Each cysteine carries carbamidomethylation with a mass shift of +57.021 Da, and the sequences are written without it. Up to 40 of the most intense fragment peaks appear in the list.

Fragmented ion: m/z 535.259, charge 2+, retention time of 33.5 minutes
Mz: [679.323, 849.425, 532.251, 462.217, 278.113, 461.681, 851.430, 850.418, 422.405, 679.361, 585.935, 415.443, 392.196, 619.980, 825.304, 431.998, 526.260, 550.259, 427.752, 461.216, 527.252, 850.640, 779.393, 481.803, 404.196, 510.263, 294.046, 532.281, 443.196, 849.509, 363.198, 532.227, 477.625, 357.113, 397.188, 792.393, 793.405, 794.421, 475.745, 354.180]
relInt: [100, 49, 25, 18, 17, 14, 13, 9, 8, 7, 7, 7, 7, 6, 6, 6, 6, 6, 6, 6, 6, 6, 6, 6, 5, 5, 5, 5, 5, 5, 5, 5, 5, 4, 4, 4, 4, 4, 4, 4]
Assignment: GYGLFAGPCK
How sure: secure
Alternative assignments: none
Modifications: only the fixed ones; Monoisotopic mass: 1068.5063 Da; Explained intensity: 50%; Bonds covered: 6 of 9; Protein's organism: Homo sapiens; Neutral mass: 1068.503 Da
Fragment assignments:
- 278.113: b3
- 404.196: y3
- 461.216: y4
- 526.260: parent-H2O^2
- 532.251: y5
- 679.323: y6
- 792.393: y7
- 849.425: y8

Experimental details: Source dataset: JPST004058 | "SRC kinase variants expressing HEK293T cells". The sample originates from Homo sapiens. The sample: strain: HEK293T; material: cell lysate; extract: TiO2 phosphopeptide enrichment. enzyme=trypsin.